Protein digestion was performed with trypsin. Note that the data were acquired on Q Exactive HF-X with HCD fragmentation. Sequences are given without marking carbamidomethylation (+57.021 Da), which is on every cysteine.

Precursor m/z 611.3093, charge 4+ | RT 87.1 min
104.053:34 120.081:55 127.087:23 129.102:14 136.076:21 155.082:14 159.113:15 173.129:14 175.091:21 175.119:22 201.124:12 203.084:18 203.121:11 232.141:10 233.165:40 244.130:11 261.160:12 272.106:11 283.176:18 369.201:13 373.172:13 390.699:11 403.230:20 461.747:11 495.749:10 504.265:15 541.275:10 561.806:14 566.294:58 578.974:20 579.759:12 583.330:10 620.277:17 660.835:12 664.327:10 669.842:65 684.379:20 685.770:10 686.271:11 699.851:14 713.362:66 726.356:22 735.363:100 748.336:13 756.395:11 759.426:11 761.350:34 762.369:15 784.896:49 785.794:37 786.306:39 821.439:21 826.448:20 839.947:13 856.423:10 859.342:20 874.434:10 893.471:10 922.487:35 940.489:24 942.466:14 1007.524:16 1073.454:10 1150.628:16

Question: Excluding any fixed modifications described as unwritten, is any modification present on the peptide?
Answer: Nope.

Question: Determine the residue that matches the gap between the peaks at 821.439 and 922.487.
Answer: Peak-to-peak difference 101.048; matches threonine (T), residue mass 101.048.

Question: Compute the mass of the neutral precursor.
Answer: The expression (m/z − 1.00728) × 4 evaluates to 2441.208 Da.

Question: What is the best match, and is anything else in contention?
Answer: MASVGLSDIVMDTTVTHTTIHGR
Reliability: confident, 99%

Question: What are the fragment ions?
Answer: y1 (175.119), y2 (232.141), y3 (369.201), y5 (583.330), y6 (684.379), y7 (821.439), y8 (922.487), y8^2+ (461.747), y10^2+ (561.806), y12^2+ (669.842), y13^2+ (735.363), y14^2+ (784.896), y17^2+ (942.466), b2 (203.084), b8 (761.350), b9 (874.434), y12-H2O^2+ (660.835), y13-H2O^2+ (726.356), b3-H2O (272.106), b6-H2O (541.275), b9-H2O (856.423), a2 (175.091), int. LS-CO (173.129), int. LS (201.124), int. SVG (244.130), int. GLSD (373.172), Imm-M (104.053)
Probably mixed in: GPGVDKEPLNLFYVER (3+), giving b2 (155.082), y3 (403.230), y4 (566.294), y5 (713.362), y6 (826.448), b9 (893.471), y7 (940.489), y9 (1150.628)